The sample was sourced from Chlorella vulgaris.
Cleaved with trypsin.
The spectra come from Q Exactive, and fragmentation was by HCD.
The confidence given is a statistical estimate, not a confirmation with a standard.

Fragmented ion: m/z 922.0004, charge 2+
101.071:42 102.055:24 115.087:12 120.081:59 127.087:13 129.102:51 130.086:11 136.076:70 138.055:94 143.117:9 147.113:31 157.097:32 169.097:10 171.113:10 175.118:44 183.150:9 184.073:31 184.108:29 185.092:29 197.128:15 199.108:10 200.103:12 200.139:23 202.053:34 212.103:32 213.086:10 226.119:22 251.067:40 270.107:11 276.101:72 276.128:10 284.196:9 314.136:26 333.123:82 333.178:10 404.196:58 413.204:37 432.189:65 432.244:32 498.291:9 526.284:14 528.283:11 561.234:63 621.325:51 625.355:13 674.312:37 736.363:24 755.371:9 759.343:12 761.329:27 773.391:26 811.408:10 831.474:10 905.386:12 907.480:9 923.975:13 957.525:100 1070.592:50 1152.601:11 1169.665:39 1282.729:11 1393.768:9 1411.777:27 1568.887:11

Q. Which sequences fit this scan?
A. [Carbamidomethyl]-AM[Oxidation]GVEIVLPTDVIVADK [fairly high, 90%]

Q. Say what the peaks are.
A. 147.113 y1; 333.178 y3; 432.244 y4; 957.525 y9; 1070.592 y10; 1169.665 y11; 276.101 b2; 333.123 b3; 432.189 b4; 561.234 b5; 674.312 b6; 773.391 b7; 1411.777 b13; 129.102 y1-H2O; 130.086 y1-NH3; 1393.768 y13-H2O; 212.103 b2-CH4SO; 755.371 b7-H2O; 101.071 a1; 404.196 a4; 284.196 int IVA; 314.136 int PTD; 413.204 int PTDV; 526.284 int PTDVI; 625.355 int PTDVIV; 102.055 imm E

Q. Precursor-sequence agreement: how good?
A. The calculated m/z equals 921.9977; accordingly, the error equals +2.9 ppm.